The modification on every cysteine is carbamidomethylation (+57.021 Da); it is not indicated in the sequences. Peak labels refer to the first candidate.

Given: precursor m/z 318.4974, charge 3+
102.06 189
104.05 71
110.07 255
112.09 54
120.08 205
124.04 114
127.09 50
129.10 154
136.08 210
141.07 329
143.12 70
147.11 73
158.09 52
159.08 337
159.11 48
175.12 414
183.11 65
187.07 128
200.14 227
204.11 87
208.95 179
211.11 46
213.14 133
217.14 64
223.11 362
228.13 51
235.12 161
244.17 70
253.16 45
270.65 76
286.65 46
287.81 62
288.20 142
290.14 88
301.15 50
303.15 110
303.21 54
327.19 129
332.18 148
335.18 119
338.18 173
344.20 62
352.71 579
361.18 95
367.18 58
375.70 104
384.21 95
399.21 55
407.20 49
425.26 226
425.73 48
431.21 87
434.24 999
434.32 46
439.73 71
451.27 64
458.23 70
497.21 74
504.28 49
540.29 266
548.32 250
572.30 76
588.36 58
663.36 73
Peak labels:
y(1)+ +R 175.12
y(2)+ +L 288.20
y(3)+ +H 425.26
y(3)++ 213.14
y(4)+ +D 540.29
y(4)++ 270.65
y(5)++ +L 327.19
y(6)++ +N 384.21
b(2)+ +GE 187.07
y(1)-NH3+ 158.09
y(6)-NH3++ 375.70
y(7)-H2O++ 439.73
a(2)+ 159.08
immonium E 102.06
immonium H 110.07
immonium R-NH3 112.09
Peptide: GENLDHLR (0.99)
PTMs: none | Molecular formula: C39H64N14O14 | Monoisotopic mass: 952.4726 Da | Share of listed intensity explained: 30% | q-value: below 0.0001 | Residues the ladder does not order: G1-E2

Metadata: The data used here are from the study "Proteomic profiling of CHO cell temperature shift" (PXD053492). Material from Cricetulus griseus was analysed. The sample: strain: CHO-K1 (monoclonal antibody producing); material: cells; medium: SFM-II; treatment: 37 °C (no shift). Protease: trypsin. Recorded with HCD fragmentation (instrument: Orbitrap Eclipse).